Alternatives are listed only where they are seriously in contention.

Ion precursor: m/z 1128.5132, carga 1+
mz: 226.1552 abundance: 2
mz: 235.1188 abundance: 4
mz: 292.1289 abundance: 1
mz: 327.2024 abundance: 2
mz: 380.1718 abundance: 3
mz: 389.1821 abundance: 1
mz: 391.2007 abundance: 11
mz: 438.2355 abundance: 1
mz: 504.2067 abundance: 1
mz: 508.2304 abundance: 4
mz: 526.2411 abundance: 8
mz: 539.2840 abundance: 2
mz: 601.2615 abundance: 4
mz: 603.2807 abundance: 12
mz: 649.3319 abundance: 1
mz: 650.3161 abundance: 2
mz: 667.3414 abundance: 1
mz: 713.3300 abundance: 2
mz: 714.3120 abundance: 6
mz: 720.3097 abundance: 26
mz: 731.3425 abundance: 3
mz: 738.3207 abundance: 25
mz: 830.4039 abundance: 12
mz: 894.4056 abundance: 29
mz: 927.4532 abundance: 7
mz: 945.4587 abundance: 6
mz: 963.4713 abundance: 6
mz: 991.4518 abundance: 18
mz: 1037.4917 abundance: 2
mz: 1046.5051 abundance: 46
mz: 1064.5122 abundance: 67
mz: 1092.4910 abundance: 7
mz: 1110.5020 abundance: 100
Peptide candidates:
#1 HPYQPDPKM[+15.9949] (99%)
Formula: C50H73N13O15S | Calculated monoisotopic mass: 1127.5070 Da | Error: -0.9 ppm | Organism: Homo sapiens
Peaks accounted for: y3 = 391.2007, y5 = 603.2807, y6 = 731.3425, y7 = 894.4056, y8 = 991.4518, b2 = 235.1188, b4 = 526.2411, b6 = 738.3207, b8 = 963.4713, y3-64 = 327.2024, y5-64 = 539.2840, y6-64 = 667.3414, y6-18 = 713.3300, y6-17 = 714.3120, y7-64 = 830.4039, y8-64 = 927.4532, b4-18 = 508.2304, b6-18 = 720.3097, b8-18 = 945.4587, p-64 = 1064.5122, p-18 = 1110.5020, int PK = 226.1552, int YQ = 292.1289, int PYQ = 389.1821, int PDPK = 438.2355, int YQPD = 504.2067, int PYQPD = 601.2615

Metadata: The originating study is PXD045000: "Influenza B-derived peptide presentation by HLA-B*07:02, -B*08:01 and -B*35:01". The biological source of the sample is Homo sapiens. The sample: strain: C1R.B*35:01; material: B-lymphoblastoid cells; genotype: transfected with HLA-B*35:01; treatment: uninfected; extract: HLA class I peptides immunopurified with W6/32 antibody; fraction: pool 9. The spectra come from peptides that were not subjected to protease digestion. These spectra were measured on Q Exactive.